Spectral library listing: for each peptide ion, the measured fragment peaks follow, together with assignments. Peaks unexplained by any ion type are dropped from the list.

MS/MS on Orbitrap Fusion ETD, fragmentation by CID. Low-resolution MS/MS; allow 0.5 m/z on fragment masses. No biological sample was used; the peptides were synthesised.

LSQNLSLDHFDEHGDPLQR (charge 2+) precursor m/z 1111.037
496.22 5 y4-NH3+
513.27 100 y4+
514.25 26 y4+ M+1
685.30 7 y6+
822.40 14 y7+
823.40 6 y7+ M+1
871.37 8 b8+
933.37 5 y8-H2O+
951.38 26 y8+
952.42 11 y8+ M+1
1008.41 8 b9+
1054.69 5 y18++
1066.45 9 y9+
1102.32 21 precursor-H2O++
1155.55 7 b10+
1213.51 11 y10+
1214.48 6 y10+ M+1
1270.53 22 b11+
1271.50 15 b11+ M+1
1350.55 38 y11+
1351.55 27 y11+ M+1
1399.59 11 b12+
1400.57 8 b12+ M+1
1465.59 11 y12+
1466.58 9 y12+ M+1
1536.61 8 b13+
1537.76 8 b13+ M+1
1665.66 7 y14+
1666.64 7 y14+ M+1
1690.62 10 b15-H2O+
1691.63 12 b15-NH3+
1708.63 63 b15+
1709.64 76 b15+ M+1
Confidence: confident, 99%

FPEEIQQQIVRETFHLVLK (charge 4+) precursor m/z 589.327
472.34 11 y4+
503.16 9 b4+
548.55 41 b9-H2O++
580.60 36 y14+++
609.37 10 y5+
616.30 15 b5+
621.59 33 y10++
666.33 31 b16+++
678.11 55 y11++
704.32 38 y17+++
736.74 100 y18+++ or b18+++
742.12 41 y12++
806.11 38 y13++
870.17 17 y14++
926.63 11 y15++
Confidence: confident, 99%

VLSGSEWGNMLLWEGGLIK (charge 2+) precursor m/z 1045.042
487.29 28 y5+
616.34 45 y6+
617.32 11 y6+ M+1
741.31 13 b7-H2O+
759.32 19 b7+
802.40 100 y7+
803.37 39 y7+ M+1
895.52 11 y16++
915.51 63 y8+
916.45 34 y8+ M+1
930.43 27 b9+
939.22 62 y17++
1028.54 47 y9+
1029.53 21 y9+ M+1
1036.27 21 precursor-H2O++
1061.48 10 b10+
1157.50 16 b11-NH3+
1159.56 24 y10+
1160.63 20 y10+ M+1
1174.50 21 b11+
1175.50 12 b11+ M+1
1269.61 11 b12-H2O+
1270.54 18 b12-NH3+
1273.72 20 y11+
1274.68 15 y11+ M+1
1287.56 28 b12+
1288.58 23 b12+ M+1
1330.67 81 y12+
1331.66 69 y12+ M+1
1456.71 12 b13-NH3+
1473.67 18 b13+
1474.67 18 b13+ M+1
1516.69 47 y13+
1517.71 52 y13+ M+1
1602.68 15 b14+
1603.72 12 b14+ M+1
1645.82 11 y14+
1646.79 11 y14+ M+1
Confidence: confident, 99%